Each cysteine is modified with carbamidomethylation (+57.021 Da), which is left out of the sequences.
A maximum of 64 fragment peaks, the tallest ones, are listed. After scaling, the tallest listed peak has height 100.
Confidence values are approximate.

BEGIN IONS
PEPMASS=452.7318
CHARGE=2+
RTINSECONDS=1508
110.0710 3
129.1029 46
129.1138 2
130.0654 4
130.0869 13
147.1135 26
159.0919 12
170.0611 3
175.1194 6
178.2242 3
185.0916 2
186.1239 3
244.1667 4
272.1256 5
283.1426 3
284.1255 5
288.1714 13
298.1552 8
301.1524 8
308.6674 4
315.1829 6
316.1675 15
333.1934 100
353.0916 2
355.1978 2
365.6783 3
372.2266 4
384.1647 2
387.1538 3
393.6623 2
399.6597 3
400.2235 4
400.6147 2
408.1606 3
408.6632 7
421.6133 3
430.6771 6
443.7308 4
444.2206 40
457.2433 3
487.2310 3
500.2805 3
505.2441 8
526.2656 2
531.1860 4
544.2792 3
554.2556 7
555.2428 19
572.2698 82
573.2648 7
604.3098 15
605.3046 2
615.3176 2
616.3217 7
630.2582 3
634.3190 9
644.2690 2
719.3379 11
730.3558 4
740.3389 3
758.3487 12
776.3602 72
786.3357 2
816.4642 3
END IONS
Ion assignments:
* 147.11 = y(1) +K
* 333.19 = y(2) +W
* 505.24 = y(4) +GD
* 604.31 = y(5) +V
* 719.34 = y(6) +D
* 776.36 = y(7) +G
* 186.12 = b(2) +KG
* 301.15 = b(3) +D
* 400.22 = b(4) +V
* 457.24 = b(5) +G
* 572.27 = b(6) +D
* 758.35 = b(7) +W
* 129.10 = y(1)-H2O
* 130.09 = y(1)-NH3
* 315.18 = y(2)-H2O
* 316.17 = y(2)-NH3
* 487.23 = y(4)-H2O
* 283.14 = b(3)-H2O
* 284.13 = b(3)-NH3
* 554.26 = b(6)-H2O
* 555.24 = b(6)-NH3
* 740.34 = b(7)-H2O
* 372.23 = a(4)
* 730.36 = a(7)
* 443.73 = precursor-H2O^2
* 444.22 = precursor-NH3^2
* 272.13 = int(GDV)
* 387.15 = int(DVGD)
* 159.09 = imm W
Leading candidate: KGDVGDWK
ID confidence: high, 99%
Alternatives: -
Mods: none
Calculated mass: 903.4450 Da
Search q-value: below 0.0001
Precursor neutral mass: 903.449 Da

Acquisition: Protein digestion was performed with trypsin. Instrument: Orbitrap Fusion Lumos (fragmentation by HCD).